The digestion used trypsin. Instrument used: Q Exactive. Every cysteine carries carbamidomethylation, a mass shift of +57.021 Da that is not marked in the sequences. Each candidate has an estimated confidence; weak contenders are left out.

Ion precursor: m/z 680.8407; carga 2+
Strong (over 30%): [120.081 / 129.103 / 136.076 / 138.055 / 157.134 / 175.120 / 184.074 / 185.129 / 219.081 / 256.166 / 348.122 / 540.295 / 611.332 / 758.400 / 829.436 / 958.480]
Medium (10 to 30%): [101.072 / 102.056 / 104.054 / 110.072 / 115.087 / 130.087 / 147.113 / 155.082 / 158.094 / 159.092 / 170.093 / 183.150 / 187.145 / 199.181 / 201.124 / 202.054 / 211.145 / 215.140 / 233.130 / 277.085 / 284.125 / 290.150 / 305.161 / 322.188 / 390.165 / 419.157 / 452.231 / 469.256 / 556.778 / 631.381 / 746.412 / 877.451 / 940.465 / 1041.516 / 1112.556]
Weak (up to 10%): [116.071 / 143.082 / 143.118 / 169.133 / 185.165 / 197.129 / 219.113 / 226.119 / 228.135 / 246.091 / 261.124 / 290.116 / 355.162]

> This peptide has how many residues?
Residue count: 12.

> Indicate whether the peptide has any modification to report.
Yes. To be listed: oxidation on M4.

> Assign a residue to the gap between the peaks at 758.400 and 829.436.
The peaks are 71.036 apart, matching alanine (A) with residue mass 71.037.

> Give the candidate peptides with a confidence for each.
LAAM[Oxidation]EAFAAFFR
Confidence: 99%

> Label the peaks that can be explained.
| m/z | ion |
|---|---|
| 102.056 | immonium E |
| 104.054 | immonium M |
| 115.087 | internal AA-28 |
| 120.081 | immonium F |
| 143.082 | internal AA |
| 157.134 | a2 |
| 158.094 | y1-17 |
| 175.120 | y1 |
| 185.129 | b2 |
| 219.081 | internal AM[Oxidation] |
| 219.113 | internal AF |
| 256.166 | b3 |
| 277.085 | internal M[Oxidation]E |
| 290.116 | internal AAM[Oxidation] |
| 290.150 | internal AFA |
| 305.161 | y2-17 |
| 322.188 | y2 |
| 348.122 | internal AM[Oxidation]E |
| 419.157 | internal AAM[Oxidation]E |
| 452.231 | y3-17 |
| 469.256 | y3 |
| 540.295 | y4 |
| 611.332 | y5 |
| 758.400 | y6 |
| 829.436 | y7 |
| 940.465 | y8-18 |
| 958.480 | y8 |
| 1041.516 | y9-64 |
| 1112.556 | y10-64 |

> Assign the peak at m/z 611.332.
The m/z 611.332 peak is y5, meaning the last 5 residues (AAFFR), charge 1+.

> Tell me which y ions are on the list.
y1, y2, y3, y4, y5, y6, y7 and y8.

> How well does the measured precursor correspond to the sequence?
Taking 680.8395 as the calculated m/z, the error equals +1.7 ppm.